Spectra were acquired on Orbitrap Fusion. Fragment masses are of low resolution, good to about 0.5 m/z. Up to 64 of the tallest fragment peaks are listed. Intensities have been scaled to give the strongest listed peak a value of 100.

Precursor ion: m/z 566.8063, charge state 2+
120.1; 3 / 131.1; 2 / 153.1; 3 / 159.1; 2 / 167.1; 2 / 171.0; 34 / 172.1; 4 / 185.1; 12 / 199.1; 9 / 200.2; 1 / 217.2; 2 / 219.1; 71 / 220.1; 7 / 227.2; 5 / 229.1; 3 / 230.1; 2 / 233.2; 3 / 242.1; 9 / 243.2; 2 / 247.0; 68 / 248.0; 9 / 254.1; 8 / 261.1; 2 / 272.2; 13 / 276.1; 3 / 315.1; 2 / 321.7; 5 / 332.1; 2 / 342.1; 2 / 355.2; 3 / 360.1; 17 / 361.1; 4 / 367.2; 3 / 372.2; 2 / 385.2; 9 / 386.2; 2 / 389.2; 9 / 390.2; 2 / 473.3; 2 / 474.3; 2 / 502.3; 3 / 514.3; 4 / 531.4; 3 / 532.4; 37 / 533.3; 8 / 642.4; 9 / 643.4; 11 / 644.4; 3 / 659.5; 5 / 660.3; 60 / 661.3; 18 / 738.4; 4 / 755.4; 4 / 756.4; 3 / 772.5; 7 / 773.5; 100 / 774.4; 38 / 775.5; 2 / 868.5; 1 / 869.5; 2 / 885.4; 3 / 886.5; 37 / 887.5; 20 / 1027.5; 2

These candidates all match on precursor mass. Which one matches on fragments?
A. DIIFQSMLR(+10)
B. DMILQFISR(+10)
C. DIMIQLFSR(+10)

DMILQFISR(+10), option B.

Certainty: high
Assignments: 773.5 (y(6)) | 219.1 (a(2)) | 247.0 (b(2)) | 660.3 (y(5)) | 774.4 (y(6) isotope) | 886.5 (y(7)) | 532.4 (y(4)) | 887.5 (y(7) isotope) | 661.3 (y(5) isotope) | 360.1 (b(3)) | 272.2 (y(2)) | 185.1 (y(1)) | 643.4 (y(5)-17) | 385.2 (y(3)) | 642.4 (y(5)-18) | 254.1 (y(2)-18) | 533.3 (y(4) isotope) | 755.4 (y(6)-18) | 514.3 (y(4)-18) | 361.1 (b(3) isotope) | 120.1 (Imm-F) | 229.1 (b(2)-18) | 367.2 (y(3)-18) | 644.4 (y(5)-17 isotope) | 167.1 (y(1)-18) | 386.2 (y(3) isotope) | 473.3 (b(4)) | 342.1 (b(3)-18)